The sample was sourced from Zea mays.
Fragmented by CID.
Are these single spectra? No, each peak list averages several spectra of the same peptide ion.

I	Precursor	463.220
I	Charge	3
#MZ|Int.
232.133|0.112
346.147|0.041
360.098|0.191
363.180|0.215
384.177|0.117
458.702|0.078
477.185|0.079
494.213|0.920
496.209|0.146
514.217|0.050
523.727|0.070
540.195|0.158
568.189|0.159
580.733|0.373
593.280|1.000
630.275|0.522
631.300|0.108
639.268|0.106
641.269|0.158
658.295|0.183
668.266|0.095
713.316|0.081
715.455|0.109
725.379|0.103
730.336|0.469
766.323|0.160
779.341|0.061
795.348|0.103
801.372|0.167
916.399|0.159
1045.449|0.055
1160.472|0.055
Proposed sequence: KVDEDAHVMMGR 0.99
Modified residues: none | Molecular formula: C56H94N18O19S2 | Calculated monoisotopic mass: 1386.6384 Da | Matched intensity: 78% | Residues whose order the peaks leave open: G11-R12
Peak identities: 232.133 -> y2; 346.147 -> y3-NH3; 360.098 -> DED internal; 363.180 -> y3; 458.702 -> y8^2; 477.185 -> y4-NH3; 494.213 -> y4; 514.217 -> y9-H2O^2; 580.733 -> y10^2; 593.280 -> y5; 630.275 -> y11^2; 641.269 -> b6-NH3; 658.295 -> b6; 713.316 -> y6-NH3; 730.336 -> y6; 795.348 -> b7; 801.372 -> y7; 916.399 -> y8; 1045.449 -> y9; 1160.472 -> y10